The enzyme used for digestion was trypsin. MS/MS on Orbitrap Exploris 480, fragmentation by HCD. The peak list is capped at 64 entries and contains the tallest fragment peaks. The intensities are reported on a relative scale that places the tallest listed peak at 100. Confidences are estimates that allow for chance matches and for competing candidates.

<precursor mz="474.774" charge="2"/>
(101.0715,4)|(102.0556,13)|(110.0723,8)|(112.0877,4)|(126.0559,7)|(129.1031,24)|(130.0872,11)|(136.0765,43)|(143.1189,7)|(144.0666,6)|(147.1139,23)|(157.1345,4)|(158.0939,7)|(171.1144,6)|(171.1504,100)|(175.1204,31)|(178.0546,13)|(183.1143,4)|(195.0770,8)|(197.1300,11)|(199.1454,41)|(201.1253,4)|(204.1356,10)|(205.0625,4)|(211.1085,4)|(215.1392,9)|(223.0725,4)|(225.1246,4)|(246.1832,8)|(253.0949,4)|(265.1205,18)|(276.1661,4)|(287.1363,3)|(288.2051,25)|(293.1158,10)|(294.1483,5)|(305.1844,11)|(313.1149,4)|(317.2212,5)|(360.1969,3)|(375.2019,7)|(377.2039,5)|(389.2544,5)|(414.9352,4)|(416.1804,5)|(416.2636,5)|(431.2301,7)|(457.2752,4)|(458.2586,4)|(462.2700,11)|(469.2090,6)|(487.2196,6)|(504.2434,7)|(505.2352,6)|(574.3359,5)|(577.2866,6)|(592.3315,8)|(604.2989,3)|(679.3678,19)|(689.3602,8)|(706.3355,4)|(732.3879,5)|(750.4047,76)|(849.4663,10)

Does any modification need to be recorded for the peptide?
None.

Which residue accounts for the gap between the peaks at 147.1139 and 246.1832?
The distance between the peaks is 99.0693, which fits the residue mass of valine (V), 99.0684.

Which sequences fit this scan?
VVASSSTAVK
Confidence: 99%
Alternative assignments: none in contention

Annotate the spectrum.
171.1504 -> a2+ | 750.4047 -> y8+ | 199.1454 -> b2+ | 129.1031 -> y1-H2O+ | 147.1139 -> y1+ | 679.3678 -> y7+ | 130.0872 -> y1-NH3+ | 849.4663 -> y9+ | 592.3315 -> y6+ | 246.1832 -> y2+ | 143.1189 -> int(VA-CO) | 171.1144 -> int(VA) | 317.2212 -> y3+ | 732.3879 -> y8-H2O+